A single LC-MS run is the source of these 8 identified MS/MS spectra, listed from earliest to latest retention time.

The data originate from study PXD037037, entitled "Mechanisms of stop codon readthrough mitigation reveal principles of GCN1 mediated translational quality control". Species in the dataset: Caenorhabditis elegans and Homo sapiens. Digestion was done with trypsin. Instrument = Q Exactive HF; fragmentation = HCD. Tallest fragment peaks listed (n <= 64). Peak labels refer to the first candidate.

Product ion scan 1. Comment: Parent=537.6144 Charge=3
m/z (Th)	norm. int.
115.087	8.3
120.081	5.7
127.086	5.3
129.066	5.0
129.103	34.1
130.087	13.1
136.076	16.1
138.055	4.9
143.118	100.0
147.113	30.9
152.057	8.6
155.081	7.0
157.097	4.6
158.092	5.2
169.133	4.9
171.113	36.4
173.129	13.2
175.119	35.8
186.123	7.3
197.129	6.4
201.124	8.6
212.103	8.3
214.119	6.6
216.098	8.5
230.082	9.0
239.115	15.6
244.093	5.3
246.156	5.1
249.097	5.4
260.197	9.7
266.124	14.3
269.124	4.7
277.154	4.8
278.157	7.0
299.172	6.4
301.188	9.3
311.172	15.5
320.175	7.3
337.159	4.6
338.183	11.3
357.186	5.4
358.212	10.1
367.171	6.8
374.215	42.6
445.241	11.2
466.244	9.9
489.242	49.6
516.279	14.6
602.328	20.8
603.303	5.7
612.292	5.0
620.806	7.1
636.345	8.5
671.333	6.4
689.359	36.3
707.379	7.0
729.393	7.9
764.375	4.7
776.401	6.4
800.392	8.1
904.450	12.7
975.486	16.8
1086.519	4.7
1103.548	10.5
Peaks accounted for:
y1: 175.119
y2: 246.156
y3: 374.215
y4: 489.242
y5: 602.328
y6: 689.359
y8: 904.450
y9: 975.486
y10: 1103.548
y11++: 620.806
y12++: 671.333
b2: 171.113
b6: 636.345
b7: 707.379
y1-NH3: 158.092
y3-NH3: 357.186
y7-NH3: 800.392
y10-NH3: 1086.519
y11-NH3++: 612.292
b8-H2O: 776.401
a2: 143.118
int VT-CO: 173.129
int VT: 201.124
int SQ: 216.098
int TH: 239.115
int DQ: 244.093
int HQ: 266.124
int VTH-H2O: 320.175
int HQA: 337.159
int VTH: 338.183
int THQ: 367.171
int VTHQ: 466.244
Leading candidate: AVVTHQASQSIDQAR
Confidence in the match: 0.99
Calculated mass: 1609.8172 Da
Mass error: +2.6 ppm
Bonds covered: 12 of 14

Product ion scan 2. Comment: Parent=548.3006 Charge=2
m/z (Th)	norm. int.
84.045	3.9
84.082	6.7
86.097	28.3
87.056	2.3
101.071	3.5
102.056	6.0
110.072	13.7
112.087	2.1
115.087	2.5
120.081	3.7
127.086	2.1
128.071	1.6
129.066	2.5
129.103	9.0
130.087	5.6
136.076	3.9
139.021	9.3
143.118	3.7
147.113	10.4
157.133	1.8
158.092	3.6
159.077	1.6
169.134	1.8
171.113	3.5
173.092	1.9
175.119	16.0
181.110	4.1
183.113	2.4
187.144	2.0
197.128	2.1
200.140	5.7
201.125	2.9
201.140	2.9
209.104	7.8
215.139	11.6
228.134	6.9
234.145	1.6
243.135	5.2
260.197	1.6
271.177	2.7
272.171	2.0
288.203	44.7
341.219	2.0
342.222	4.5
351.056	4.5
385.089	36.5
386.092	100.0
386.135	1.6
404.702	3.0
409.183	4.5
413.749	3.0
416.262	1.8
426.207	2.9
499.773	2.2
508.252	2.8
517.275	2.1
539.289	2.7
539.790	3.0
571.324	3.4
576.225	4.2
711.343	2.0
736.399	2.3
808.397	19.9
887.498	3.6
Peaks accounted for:
y1: 175.119
y2: 288.203
y3: 416.262
y8: 887.498
b2: 209.104
b8: 808.397
b8++: 404.702
y1-NH3: 158.092
y2-NH3: 271.177
a2: 181.110
precursor-H2O++: 539.289
precursor-NH3++: 539.790
Imm-Q-NH3: 84.045
Imm-L/I: 86.097
Imm-Q: 101.071
Imm-H: 110.072
Imm-R-NH3: 112.087
Leading candidate: HATAALDQLR
Confidence in the match: 0.85
Calculated mass: 1094.5833 Da
Mass error: +3.1 ppm
Bonds covered: 4 of 9

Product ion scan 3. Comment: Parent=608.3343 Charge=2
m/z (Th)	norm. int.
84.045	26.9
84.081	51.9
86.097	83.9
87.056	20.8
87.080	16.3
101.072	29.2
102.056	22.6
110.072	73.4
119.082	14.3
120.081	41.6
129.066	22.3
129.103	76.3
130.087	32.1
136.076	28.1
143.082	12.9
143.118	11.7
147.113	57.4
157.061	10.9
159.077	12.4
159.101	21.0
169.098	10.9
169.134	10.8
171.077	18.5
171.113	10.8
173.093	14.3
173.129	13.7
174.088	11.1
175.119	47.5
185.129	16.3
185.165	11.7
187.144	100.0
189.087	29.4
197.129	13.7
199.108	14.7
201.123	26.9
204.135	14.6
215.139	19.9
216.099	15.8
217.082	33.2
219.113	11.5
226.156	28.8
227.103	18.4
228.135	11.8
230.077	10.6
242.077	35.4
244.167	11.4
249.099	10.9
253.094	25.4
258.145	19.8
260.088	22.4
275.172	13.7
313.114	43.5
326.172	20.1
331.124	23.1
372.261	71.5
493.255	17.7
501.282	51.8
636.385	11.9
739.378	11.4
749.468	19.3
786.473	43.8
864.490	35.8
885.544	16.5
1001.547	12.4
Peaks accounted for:
y1: 147.113
y3: 372.261
y7: 786.473
y8: 885.544
b3: 260.088
b4: 331.124
y1-H2O: 129.103
y1-NH3: 130.087
b3-H2O: 242.077
b4-H2O: 313.114
int GSA: 216.099
int SAV: 258.145
int IDP: 326.172
Imm-K-NH3: 84.081
Imm-L/I: 86.097
Leading candidate: DGSAVSVIDPKK
Confidence in the match: 0.90
Calculated mass: 1214.6507 Da
Mass error: +2.8 ppm
Bonds covered: 5 of 11

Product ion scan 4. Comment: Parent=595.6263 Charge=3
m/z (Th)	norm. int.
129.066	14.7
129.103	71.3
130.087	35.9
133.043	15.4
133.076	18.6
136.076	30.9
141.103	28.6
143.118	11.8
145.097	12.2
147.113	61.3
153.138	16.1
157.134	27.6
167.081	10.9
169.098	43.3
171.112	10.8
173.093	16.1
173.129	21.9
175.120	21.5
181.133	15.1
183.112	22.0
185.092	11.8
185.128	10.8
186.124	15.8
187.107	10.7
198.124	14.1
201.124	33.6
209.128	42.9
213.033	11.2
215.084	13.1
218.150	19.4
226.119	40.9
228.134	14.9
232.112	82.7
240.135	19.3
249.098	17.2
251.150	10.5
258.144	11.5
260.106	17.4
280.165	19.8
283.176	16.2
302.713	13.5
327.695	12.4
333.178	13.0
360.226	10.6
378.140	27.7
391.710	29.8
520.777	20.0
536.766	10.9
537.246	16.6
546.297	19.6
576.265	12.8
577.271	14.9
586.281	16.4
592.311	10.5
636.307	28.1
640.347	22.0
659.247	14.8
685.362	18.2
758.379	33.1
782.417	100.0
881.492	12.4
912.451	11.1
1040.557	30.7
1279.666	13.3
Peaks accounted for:
y1: 147.113
y3: 360.226
y6: 685.362
y7: 782.417
y7++: 391.710
y8: 881.492
b2: 260.106
y1-H2O: 129.103
y1-NH3: 130.087
y10-NH3++: 546.297
b7-H2O: 659.247
a1: 133.043
a2: 232.112
int GSL-H2O: 240.135
int GSL: 258.144
int PSTHN: 537.246
int PSTHNV: 636.307
Leading candidate: C[Carbamidomethyl]VGSEGSLNVPSTHNVK
Confidence in the match: 0.90
Calculated mass: 1783.8523 Da
Mass error: +2.7 ppm
Bonds covered: 6 of 16

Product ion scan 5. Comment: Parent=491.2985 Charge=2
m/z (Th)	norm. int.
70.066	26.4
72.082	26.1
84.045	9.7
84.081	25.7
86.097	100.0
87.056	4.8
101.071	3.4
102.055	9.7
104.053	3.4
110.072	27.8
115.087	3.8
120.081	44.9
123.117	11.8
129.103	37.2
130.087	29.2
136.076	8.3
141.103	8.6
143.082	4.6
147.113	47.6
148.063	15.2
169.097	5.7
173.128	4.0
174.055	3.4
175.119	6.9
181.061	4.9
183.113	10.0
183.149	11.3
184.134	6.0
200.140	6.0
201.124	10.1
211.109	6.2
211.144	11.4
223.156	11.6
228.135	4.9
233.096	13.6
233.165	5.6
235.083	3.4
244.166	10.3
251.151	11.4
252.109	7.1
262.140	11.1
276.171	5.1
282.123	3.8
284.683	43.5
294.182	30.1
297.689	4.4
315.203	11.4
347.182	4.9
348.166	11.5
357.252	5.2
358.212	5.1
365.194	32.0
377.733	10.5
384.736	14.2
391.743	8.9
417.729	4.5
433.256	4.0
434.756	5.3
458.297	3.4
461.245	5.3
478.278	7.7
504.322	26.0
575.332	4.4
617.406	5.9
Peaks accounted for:
y1: 147.113
y2: 294.182
y4: 504.322
y5: 617.406
y6++: 377.733
y7++: 434.756
b2: 228.135
b3: 365.194
b4: 478.278
b5: 575.332
y1-H2O: 129.103
y1-NH3: 130.087
y2-H2O: 276.171
b2-NH3: 211.109
b3-H2O: 347.182
b3-NH3: 348.166
a2: 200.140
int IP-CO: 183.149
int IP: 211.144
int HI-CO: 223.156
int HI: 251.151
int NH: 252.109
int PIF: 358.212
Imm-P: 70.066
Imm-K-NH3: 84.081
Imm-L/I: 86.097
Imm-N: 87.056
Imm-H: 110.072
Imm-F: 120.081
Leading candidate: LNHIPIFK
Confidence in the match: 0.99
Calculated mass: 980.5807 Da
Mass error: +1.7 ppm
Bonds covered: 7 of 7

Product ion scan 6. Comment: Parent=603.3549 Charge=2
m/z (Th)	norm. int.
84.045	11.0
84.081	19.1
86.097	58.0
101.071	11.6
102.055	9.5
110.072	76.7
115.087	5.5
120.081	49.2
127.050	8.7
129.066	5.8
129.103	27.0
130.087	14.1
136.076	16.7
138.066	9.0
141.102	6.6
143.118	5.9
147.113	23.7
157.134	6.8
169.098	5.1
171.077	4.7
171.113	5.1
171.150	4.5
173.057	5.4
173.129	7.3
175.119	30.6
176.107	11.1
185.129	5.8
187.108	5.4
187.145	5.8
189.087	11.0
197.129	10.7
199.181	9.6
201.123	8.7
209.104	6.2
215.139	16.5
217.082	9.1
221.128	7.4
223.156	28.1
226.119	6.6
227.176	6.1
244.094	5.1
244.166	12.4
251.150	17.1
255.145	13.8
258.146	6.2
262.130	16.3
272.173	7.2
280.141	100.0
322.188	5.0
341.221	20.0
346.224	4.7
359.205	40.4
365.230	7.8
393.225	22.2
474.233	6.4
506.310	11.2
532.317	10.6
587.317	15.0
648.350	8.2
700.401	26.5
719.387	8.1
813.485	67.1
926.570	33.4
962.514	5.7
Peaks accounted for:
y1: 175.119
y2: 272.173
y3: 359.205
y4: 474.233
y5: 587.317
y6: 700.401
y7: 813.485
y8: 926.570
y9++: 532.317
b3: 280.141
b4: 393.225
b5: 506.310
y2-NH3: 255.145
b3-H2O: 262.130
a2: 115.087
a4: 365.230
int IL-CO: 199.181
int AH: 209.104
int HI-CO: 223.156
int IL: 227.176
int HI: 251.150
int AHI: 322.188
Imm-L/I: 86.097
Imm-H: 110.072
Leading candidate: AAHILIIDSPR
Confidence in the match: 0.99
Calculated mass: 1204.6928 Da
Mass error: +2.0 ppm
Bonds covered: 9 of 10

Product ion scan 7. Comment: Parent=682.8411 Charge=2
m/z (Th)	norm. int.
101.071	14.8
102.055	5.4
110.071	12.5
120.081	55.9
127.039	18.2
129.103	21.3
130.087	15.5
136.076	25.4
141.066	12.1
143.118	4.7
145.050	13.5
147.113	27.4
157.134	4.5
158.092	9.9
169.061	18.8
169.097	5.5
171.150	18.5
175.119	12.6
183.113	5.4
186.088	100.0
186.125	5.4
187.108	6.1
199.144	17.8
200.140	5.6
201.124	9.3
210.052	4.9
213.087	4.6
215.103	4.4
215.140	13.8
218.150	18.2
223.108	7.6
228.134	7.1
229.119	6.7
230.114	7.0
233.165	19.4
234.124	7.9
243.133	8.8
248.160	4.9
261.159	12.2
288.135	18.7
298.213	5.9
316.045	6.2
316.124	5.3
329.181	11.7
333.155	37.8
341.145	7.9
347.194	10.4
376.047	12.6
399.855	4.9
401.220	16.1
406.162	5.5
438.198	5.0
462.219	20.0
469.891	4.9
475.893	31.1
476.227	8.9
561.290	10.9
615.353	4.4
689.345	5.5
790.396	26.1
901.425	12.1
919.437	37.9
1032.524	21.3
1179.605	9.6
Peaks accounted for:
y1: 147.113
y2: 218.150
y3: 347.194
y4: 462.219
y5: 561.290
y6: 689.345
y7: 790.396
y8: 919.437
y9: 1032.524
y10: 1179.605
b2: 186.088
b3: 333.155
y1-H2O: 129.103
y1-NH3: 130.087
y2-H2O: 200.140
y2-NH3: 201.124
y3-H2O: 329.181
y8-H2O: 901.425
b2-NH3: 169.061
b3-NH3: 316.124
a2: 158.092
int VD-CO: 187.108
int VD: 215.103
int LE-CO: 215.140
int QV: 228.134
int TQ: 230.114
int FL-CO: 233.165
int LE: 243.133
int FL: 261.159
Imm-Q: 101.071
Imm-E: 102.055
Imm-F: 120.081
Leading candidate: ANFLETQVDEAK
Confidence in the match: 0.99
Calculated mass: 1363.6620 Da
Mass error: +4.2 ppm
Bonds covered: 10 of 11

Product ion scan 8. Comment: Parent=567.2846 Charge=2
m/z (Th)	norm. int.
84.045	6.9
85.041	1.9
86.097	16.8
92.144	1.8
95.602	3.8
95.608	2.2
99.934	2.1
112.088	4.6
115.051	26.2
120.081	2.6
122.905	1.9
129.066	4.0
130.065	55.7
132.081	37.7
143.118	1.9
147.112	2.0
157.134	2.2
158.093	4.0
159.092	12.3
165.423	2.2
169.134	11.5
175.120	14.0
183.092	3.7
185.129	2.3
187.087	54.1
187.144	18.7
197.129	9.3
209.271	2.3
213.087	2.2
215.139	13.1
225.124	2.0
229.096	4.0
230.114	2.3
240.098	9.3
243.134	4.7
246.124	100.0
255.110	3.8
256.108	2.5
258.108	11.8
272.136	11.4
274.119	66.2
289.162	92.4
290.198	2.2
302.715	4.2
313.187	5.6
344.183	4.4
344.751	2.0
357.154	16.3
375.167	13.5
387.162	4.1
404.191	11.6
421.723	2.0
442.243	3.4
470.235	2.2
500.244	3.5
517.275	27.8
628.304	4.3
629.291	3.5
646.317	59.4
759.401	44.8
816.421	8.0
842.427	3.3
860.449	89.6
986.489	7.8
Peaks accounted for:
y1: 175.120
y2: 289.162
y3: 404.191
y4: 517.275
y5: 646.317
y6: 759.401
y7: 860.449
b2: 274.119
b3: 375.167
y1-NH3: 158.093
y2-NH3: 272.136
y3-NH3: 387.162
y4-NH3: 500.244
y5-H2O: 628.304
y5-NH3: 629.291
y7-H2O++: 421.723
b2-H2O: 256.108
b3-H2O: 357.154
b4-H2O: 470.235
a2: 246.124
int TI-CO: 187.144
int TI-H2O: 197.129
int TI: 215.139
int IE-H2O: 225.124
int IE: 243.134
int TIE: 344.183
Imm-E-H2O: 84.045
Imm-L/I: 86.097
Imm-R-NH3: 112.088
Imm-W: 159.092
Leading candidate: SWTIELDNR
Confidence in the match: 0.99
Calculated mass: 1132.5513 Da
Mass error: +3.0 ppm
Bonds covered: 7 of 8